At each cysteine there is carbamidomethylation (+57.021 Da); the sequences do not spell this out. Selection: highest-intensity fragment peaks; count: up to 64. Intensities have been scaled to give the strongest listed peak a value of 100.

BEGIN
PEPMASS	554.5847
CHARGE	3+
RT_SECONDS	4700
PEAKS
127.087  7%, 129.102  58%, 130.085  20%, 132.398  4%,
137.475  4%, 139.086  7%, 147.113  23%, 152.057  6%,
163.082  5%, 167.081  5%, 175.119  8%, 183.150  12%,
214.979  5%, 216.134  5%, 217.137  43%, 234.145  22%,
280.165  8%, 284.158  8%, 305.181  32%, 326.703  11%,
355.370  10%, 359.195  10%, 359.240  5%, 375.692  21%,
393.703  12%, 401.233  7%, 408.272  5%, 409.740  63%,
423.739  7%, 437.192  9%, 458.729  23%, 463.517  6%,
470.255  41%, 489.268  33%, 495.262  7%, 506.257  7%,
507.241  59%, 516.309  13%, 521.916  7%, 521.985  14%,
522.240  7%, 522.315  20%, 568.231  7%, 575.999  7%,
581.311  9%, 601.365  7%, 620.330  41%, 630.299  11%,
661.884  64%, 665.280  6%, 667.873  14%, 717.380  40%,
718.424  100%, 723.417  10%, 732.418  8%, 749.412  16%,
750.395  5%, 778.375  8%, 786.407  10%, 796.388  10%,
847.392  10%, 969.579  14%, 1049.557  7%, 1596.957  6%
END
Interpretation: MLRS(ph)PIS(ph)PLSDASK (99%)
PTMs: phosphorylation on S4 and phosphorylation on S7
Calculated mass: 1660.7297 Da
Bonds covered: 10 of 13
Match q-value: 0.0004
What each peak is: 129.102 is y1-H2O; 130.085 is y1-NH3; 147.113 is y1; 216.134 is y2-H2O; 217.137 is a2; 234.145 is y2; 284.158 is b5-H3PO4²⁺; 305.181 is y3; 359.195 is y7²⁺; 393.703 is y8-H3PO4²⁺; 401.233 is b3; 437.192 is int LRS(ph); 470.255 is b4-H3PO4; 507.241 is y5; 568.231 is b4; 620.330 is y6; 630.299 is b11-H3PO4²⁺; 665.280 is b5; 717.380 is y7; 778.375 is b6; 786.407 is y8-H3PO4; 847.392 is b7-H3PO4

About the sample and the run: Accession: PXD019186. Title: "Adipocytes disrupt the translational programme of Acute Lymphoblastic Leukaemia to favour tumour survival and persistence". The biological source of the sample is Homo sapiens. Conditions of this sample: strain: Nalm-6; material: leukaemia cells isolated from co-culture; health: acute lymphoblastic leukaemia; medium: RPMI 1640 with 10% FBS; extract: phosphopeptides (TiO2 enrichment). Enzyme used for proteolysis: trypsin. The instrument used was Q Exactive.